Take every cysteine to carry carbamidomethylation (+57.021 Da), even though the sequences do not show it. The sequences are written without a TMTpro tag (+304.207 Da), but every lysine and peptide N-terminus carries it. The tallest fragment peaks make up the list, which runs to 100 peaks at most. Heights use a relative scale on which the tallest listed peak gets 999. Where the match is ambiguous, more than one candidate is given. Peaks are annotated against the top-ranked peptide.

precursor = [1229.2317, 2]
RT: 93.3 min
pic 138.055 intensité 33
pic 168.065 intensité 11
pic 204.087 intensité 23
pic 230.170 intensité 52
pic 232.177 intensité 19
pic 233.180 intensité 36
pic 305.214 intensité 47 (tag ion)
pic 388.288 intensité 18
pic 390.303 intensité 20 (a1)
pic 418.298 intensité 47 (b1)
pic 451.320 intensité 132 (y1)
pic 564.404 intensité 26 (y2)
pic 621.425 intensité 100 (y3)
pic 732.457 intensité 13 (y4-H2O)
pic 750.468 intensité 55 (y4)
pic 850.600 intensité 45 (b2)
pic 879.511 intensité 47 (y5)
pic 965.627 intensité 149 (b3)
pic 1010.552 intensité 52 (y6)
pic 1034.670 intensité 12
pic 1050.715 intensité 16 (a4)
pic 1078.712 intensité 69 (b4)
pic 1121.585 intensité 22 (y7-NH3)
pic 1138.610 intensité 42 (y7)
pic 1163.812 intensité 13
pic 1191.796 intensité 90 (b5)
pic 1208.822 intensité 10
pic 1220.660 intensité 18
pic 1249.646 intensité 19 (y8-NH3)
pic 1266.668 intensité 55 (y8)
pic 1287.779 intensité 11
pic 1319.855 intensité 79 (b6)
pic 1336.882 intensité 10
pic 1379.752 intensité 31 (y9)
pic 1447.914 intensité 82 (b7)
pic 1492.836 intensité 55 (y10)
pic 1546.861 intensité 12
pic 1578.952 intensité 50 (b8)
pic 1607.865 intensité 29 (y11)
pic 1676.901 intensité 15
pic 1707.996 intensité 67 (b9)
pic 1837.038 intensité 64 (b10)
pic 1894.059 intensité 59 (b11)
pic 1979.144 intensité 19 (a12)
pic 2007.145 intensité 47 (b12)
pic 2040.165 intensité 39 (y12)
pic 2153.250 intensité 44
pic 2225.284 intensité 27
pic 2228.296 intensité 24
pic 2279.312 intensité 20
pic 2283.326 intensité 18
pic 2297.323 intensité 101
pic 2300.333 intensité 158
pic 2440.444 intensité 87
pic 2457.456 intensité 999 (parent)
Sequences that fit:
1. IKDLLQQMEEGLK [99%]
Mods: only the fixed ones | Calculated monoisotopic mass: 2456.4494 Da | Share of listed intensity explained: 78% | Bond coverage: 12 of 12 | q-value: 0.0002 | Neutral mass: 2456.449 Da | Order not shown by the fragments: none

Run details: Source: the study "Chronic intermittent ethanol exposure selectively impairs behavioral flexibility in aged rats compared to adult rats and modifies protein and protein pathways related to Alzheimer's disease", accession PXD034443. The specimen is from Rattus norvegicus. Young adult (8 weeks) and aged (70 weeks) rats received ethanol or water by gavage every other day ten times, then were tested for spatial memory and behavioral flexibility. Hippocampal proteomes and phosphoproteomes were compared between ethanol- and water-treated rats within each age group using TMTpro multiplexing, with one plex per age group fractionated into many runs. Sample details: material: hippocampus; time: aged (70 weeks old at start); tmt mix: ethanol gavage and water gavage rats; fraction: 16. Digestion was done with trypsin. Mass spectrometer used: Q Exactive HF.